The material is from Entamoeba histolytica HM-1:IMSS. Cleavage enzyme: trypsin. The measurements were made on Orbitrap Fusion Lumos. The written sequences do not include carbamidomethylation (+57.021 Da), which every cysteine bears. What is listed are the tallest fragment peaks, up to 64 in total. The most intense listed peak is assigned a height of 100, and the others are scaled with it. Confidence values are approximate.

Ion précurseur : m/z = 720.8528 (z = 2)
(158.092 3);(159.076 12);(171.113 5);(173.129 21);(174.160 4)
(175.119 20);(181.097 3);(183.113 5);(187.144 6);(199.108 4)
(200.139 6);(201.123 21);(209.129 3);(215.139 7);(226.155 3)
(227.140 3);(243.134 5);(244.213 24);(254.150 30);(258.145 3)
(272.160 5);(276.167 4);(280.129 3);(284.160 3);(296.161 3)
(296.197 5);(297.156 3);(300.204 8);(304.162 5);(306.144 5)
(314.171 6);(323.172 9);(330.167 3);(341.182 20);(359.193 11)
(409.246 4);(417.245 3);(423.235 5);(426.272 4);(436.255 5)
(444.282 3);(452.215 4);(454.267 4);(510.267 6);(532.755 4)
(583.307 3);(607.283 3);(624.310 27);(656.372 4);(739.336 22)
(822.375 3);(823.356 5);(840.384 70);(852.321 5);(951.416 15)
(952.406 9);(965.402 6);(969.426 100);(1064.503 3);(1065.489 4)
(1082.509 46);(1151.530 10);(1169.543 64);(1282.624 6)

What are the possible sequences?
- GTLSLETDNSFTR (firm)

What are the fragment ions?
y1-17: 158.092
b2: 159.076
internal LS-28: 173.129
y1: 175.119
internal LS-18: 183.113
internal TL-28: 187.144
internal LS: 201.123
internal TL: 215.139
internal LE: 243.134
b3-18: 254.150
b3: 272.160
y2: 276.167
internal SLE: 330.167
b4-18: 341.182
b4: 359.193
y3: 423.235
b5-18: 454.267
y4: 510.267
y9-18^2: 532.755
b6-18: 583.307
y5-17: 607.283
y5: 624.310
y6: 739.336
y7-18: 822.375
y7-17: 823.356
y7: 840.384
y8-18: 951.416
y8-17: 952.406
y8: 969.426
y9-18: 1064.503
y9-17: 1065.489
y9: 1082.509
y10-18: 1151.530
y10: 1169.543
y11: 1282.624

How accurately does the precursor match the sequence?
Calculated m/z 720.8519 implies an error of +1.3 ppm.

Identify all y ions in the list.
y1, y2, y3, y4, y5, y6, y7, y8, y9, y10 and y11.